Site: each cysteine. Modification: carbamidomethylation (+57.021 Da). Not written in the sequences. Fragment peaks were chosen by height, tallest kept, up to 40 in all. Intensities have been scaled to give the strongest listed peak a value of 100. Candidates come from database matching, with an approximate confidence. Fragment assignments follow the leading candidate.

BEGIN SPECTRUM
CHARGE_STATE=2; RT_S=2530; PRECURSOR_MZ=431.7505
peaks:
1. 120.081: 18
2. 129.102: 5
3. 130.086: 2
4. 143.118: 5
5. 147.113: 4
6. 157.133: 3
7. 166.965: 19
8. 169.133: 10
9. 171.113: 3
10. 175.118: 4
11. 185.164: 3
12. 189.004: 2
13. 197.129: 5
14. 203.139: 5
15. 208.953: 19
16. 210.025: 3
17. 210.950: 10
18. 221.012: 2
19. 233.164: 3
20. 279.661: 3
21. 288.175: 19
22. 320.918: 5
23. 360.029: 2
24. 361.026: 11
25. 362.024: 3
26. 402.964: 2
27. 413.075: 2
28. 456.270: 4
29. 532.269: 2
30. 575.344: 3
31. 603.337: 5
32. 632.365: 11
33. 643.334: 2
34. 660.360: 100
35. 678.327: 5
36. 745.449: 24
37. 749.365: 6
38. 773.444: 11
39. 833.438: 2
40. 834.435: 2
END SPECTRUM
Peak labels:
mz,ion
120.08,Imm-F
143.12,int GI-CO
171.11,int GI
203.14,y2
456.27,b3
575.34,a4
603.34,b4
632.37,a5
643.33,b5-NH3
660.36,b5
745.45,a6
773.44,b6
Proposed peptides: {"RIWFGIA": "85%"}
Elemental formula: C43H63N11O8
Intensity explained: 54%
Cleavages seen: 4 of 6
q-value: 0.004
Termini: one end was not made by the enzyme

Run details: Sample: Arabidopsis thaliana. Thylakoids from rosettes solubilised with digitonin, fractions pelleted by differential centrifugation; short SDS-PAGE, in-gel trypsin digestion; C18 nanoLC 60 min gradient, Q Exactive HF data-dependent MS/MS, iRT peptides spiked. Sample conditions: strain: Col-0; genotype: wild type; material: thylakoid stroma lamellae fraction. Enzymatic digestion was performed using trypsin. Fragmentation mode: HCD.